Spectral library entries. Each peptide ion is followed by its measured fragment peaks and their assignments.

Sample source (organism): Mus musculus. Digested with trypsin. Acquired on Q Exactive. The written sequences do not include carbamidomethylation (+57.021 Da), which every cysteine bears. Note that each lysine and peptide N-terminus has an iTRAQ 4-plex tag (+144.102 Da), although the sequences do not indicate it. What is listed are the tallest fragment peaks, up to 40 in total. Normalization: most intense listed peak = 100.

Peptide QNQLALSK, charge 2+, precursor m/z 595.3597
- 110.071 [20]
- 145.108 [74] "whole tag"
- 175.119 [25]
- 232.141 [11]
- 243.109 [10] "internal-NQ"
- 245.173 [9] "a1"
- 258.193 [8]
- 273.168 [24] "b1"
- 291.215 [49] "y1"
- 378.247 [100] "y2"
- 387.212 [11] "b2"
- 414.248 [19]
- 468.232 [13]
- 487.275 [13] "a3"
- 489.280 [8]
- 491.331 [32] "y3"
- 494.236 [8]
- 515.270 [33] "b3"
- 562.369 [40] "y4"
- 581.317 [10]
- 586.848 [22] "precursor-NH3^2"
- 600.355 [9] "a4"
- 621.370 [13]
- 628.354 [20] "b4"
- 642.333 [12]
- 670.354 [22]
- 675.453 [21] "y5"
- 695.347 [15]
- 699.392 [22] "b5"
- 758.416 [51]
- 791.476 [12]
- 845.450 [12]
- 882.432 [25]
- 897.405 [7]
- 917.556 [16] "y7"
- 932.480 [40]
- 959.565 [16]
- 1028.589 [17]
- 1044.479 [19]
- 1045.582 [35]
Reliability: 0.99

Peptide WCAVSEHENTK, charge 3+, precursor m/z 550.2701
- 110.071 [100] "Imm-H"
- 136.076 [23]
- 145.108 [35] "whole tag"
- 159.092 [10] "Imm-W"
- 163.117 [16]
- 175.119 [16]
- 249.098 [10] "internal-EH-H2O"
- 267.109 [14] "internal-EH"
- 291.215 [68] "y1"
- 331.189 [15] "b1"
- 386.707 [23] "y5^2"
- 388.267 [10]
- 392.262 [32] "y2"
- 489.278 [11] "y3-NH3"
- 491.219 [27] "b2"
- 506.306 [52] "y3"
- 507.733 [10] "b7^2"
- 517.317 [13]
- 517.651 [16]
- 517.808 [20]
- 517.985 [68]
- 525.316 [11]
- 562.256 [56] "b3"
- 575.280 [9]
- 598.348 [12]
- 617.337 [20] "y4-H2O"
- 618.323 [9] "y4-NH3"
- 633.333 [10] "a4"
- 635.348 [52] "y4"
- 647.881 [29]
- 661.326 [40] "b4"
- 704.423 [40]
- 730.347 [25] "b5-H2O"
- 742.494 [9]
- 748.359 [15] "b5"
- 772.408 [15] "y5"
- 859.390 [22] "b6-H2O"
- 877.401 [19] "b6"
- 955.493 [14]
- 988.482 [14] "y7"
Reliability: 0.99

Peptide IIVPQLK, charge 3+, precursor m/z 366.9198
- 101.071 [4] "Imm-Q"
- 110.071 [7]
- 120.081 [14]
- 130.065 [6]
- 136.076 [5]
- 145.108 [38] "whole tag"
- 159.092 [13]
- 175.119 [6]
- 179.065 [3]
- 181.069 [3]
- 182.072 [3]
- 197.128 [4] "internal-VP"
- 198.123 [3] "internal-PQ-CO"
- 202.130 [3]
- 226.118 [15] "internal-PQ"
- 230.198 [18] "a1"
- 246.193 [9]
- 258.193 [68] "b1"
- 260.136 [6]
- 263.139 [6]
- 276.170 [5]
- 282.167 [4]
- 287.221 [4]
- 289.211 [4]
- 291.215 [100] "y1"
- 301.198 [5]
- 306.695 [5] "y4-NH3^2"
- 315.214 [8]
- 343.282 [8] "a2"
- 369.274 [3]
- 370.296 [5]
- 371.277 [86] "b2"
- 373.220 [4]
- 404.298 [61] "y2"
- 442.351 [14] "a3"
- 470.346 [53] "b3"
- 514.348 [5] "y3-H2O"
- 515.331 [59] "y3-NH3"
- 566.378 [4]
- 594.373 [11]
Reliability: 0.95